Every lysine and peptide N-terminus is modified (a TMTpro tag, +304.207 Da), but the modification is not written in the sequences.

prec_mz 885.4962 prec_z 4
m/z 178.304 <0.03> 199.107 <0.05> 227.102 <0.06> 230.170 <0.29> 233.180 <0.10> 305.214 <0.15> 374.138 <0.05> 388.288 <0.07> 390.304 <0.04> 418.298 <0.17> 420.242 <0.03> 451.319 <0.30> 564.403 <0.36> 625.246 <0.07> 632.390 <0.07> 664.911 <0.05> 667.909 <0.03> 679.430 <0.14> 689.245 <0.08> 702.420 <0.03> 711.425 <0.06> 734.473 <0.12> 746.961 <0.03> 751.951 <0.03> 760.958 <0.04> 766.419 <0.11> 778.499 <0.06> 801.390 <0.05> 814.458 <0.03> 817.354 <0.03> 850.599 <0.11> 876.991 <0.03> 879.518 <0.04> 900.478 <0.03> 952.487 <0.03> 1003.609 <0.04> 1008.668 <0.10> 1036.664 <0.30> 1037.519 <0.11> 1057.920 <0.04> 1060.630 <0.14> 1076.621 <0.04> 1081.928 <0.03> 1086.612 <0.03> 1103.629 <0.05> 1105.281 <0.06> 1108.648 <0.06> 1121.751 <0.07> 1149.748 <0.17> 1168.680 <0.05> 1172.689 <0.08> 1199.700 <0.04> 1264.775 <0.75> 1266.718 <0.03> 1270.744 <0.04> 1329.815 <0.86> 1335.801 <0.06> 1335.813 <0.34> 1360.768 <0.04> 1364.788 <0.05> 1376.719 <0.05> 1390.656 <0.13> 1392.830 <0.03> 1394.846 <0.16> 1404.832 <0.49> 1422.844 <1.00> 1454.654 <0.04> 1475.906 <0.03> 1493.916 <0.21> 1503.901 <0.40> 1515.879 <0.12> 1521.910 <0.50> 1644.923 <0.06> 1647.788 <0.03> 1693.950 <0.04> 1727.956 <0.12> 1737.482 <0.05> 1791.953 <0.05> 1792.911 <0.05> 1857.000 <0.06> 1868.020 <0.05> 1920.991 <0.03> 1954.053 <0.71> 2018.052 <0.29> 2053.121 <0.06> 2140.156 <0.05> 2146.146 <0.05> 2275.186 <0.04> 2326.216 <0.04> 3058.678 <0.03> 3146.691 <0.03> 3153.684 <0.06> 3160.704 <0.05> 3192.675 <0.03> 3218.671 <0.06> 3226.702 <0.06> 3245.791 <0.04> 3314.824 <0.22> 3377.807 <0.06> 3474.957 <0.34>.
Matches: {"LKGEIDASVPEM(+15.99)EADLRGPQVDIK": "confident, 99%"}
Calculated monoisotopic mass: 3537.9534 Da | Share of listed intensity explained: 71% | Bonds covered: 19 of 23 | Taxon: Mus musculus | Precursor neutral mass: 3537.956 Da | Order not fixed by the main ion series: G3-E4, A14-D15, L16-R17, P19-Q20
Peak assignments:
1422.844	b_8
1329.815	y_9
1264.775	b_6
1954.053	y_15-CH4SO
1521.910	b_9
1404.832	b_8-H2O
1503.901	b_9-H2O
564.403	y_2
1335.813	b_7
1036.664	b_4
451.319	y_1
2018.052	y_15
1493.916	a_9
418.298	b_1
1149.748	b_5
1394.846	a_8
305.214	cleaved tag
679.430	y_3
1060.630	y_7
1727.956	y_13-CH4SO
1515.879	y_11
850.599	b_2
1008.668	a_4
689.245	internal PEM(+15.99)EAD
1121.751	a_5
1857.000	y_14-CH4SO
1644.923	y_12
2053.121	y_16-CH4SO
227.102	internal PE
778.499	y_4
199.107	internal PE-CO
374.138	internal PEM(+15.99)
2146.146	b_15-CH4SO
2140.156	y_17-CH4SO
1791.953	y_13
1003.609	y_6
2275.186	y_18
1199.700	y_8-NH3
2326.216	y_19-CH4SO
390.304	a_1
952.487	y_14-NH3(2+)
814.458	y_12-NH3(2+)
1920.991	y_14

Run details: Source species: Mus musculus. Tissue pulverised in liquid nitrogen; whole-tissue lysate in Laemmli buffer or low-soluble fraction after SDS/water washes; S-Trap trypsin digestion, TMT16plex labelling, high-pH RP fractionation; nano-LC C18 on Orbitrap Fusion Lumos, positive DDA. Sample conditions: strain: C57BL/6J; genotype: wild type; mixed in run: ages 6, 15, 24 and 30 months. Proteins were cut into peptides with trypsin. Mass spectrometer used: Orbitrap Fusion Lumos.